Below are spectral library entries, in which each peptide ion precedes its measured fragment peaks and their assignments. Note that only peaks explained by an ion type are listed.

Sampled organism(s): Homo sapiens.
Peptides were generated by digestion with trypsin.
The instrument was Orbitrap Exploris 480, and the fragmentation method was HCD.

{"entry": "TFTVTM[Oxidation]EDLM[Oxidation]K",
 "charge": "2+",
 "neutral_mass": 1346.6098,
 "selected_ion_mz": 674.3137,
 "peak_list": [[1099.501, 633, "y9"], [1035.502, 313, "y9-CH4SO"], [998.455, 284, "y8"], [934.456, 90, "y8-CH4SO"], [899.385, 708, "y7"], [835.386, 322, "y7-CH4SO"], [798.339, 137, "y6"], [550.255, 86, "y9²⁺"], [541.249, 164, "y9-H2O²⁺"], [450.197, 106, "y7²⁺"], [350.171, 211, "b3"], [332.160, 239, "b3-H2O"], [249.123, 484, "b2"], [245.077, 147, "int ED"], [221.129, 1000, "a2"], [201.124, 117, "int TV"], [173.128, 227, "int TV-CO"], [147.113, 179, "y1"], [129.102, 98, "y1-H2O"], [120.081, 131, "Imm-F"]]}
Match probability: 99%

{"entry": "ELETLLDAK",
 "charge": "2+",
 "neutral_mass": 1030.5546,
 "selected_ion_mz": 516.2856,
 "peak_list": [[789.435, 563, "y7"], [771.424, 214, "y7-H2O"], [660.392, 676, "y6"], [559.345, 390, "y5"], [455.213, 161, "b4-H2O"], [446.261, 494, "y4"], [354.166, 102, "b3-H2O"], [333.177, 430, "y3"], [243.134, 192, "b2"], [225.123, 277, "b2-H2O"], [218.150, 442, "y2"], [215.139, 1000, "a2"], [147.113, 319, "y1"], [130.086, 201, "y1-NH3"], [129.102, 216, "y1-H2O"]]}
Match probability: 99%

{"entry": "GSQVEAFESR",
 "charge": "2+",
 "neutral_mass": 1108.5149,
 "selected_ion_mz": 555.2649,
 "peak_list": [[965.471, 48, "y8"], [948.442, 91, "y8-NH3"], [837.410, 622, "y7"], [738.342, 1000, "y6"], [720.331, 77, "y6-H2O"], [609.299, 497, "y5"], [546.259, 82, "precursor-H2O²⁺"], [538.263, 233, "y4"], [474.233, 220, "y8-H2O²⁺"], [391.193, 125, "y3"], [372.188, 126, "b4"], [344.193, 63, "a4"], [273.119, 280, "b3"], [262.151, 191, "y2"], [255.109, 191, "b3-H2O"], [216.098, 39, "int SQ"], [198.087, 37, "int SQ-H2O"], [175.119, 59, "y1"], [145.061, 71, "b2"], [127.050, 74, "b2-H2O"], [120.081, 43, "Imm-F"], [117.066, 44, "a2"]]}
Match probability: 99%

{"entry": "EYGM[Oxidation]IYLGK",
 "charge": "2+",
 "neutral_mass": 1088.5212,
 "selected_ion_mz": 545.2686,
 "peak_list": [[797.422, 707, "y7"], [733.425, 316, "y7-CH4SO"], [593.366, 587, "y5"], [592.243, 237, "b5-H2O"], [480.282, 711, "y4"], [479.160, 729, "b4-H2O"], [332.125, 109, "b3-H2O"], [317.218, 663, "y3"], [275.103, 230, "b2-H2O"], [265.118, 899, "a2"], [204.134, 1000, "y2"], [186.124, 131, "y2-H2O"], [147.113, 269, "y1"], [136.076, 493, "Imm-Y"], [130.086, 153, "y1-NH3"], [129.102, 426, "y1-H2O"]]}
Match probability: 99%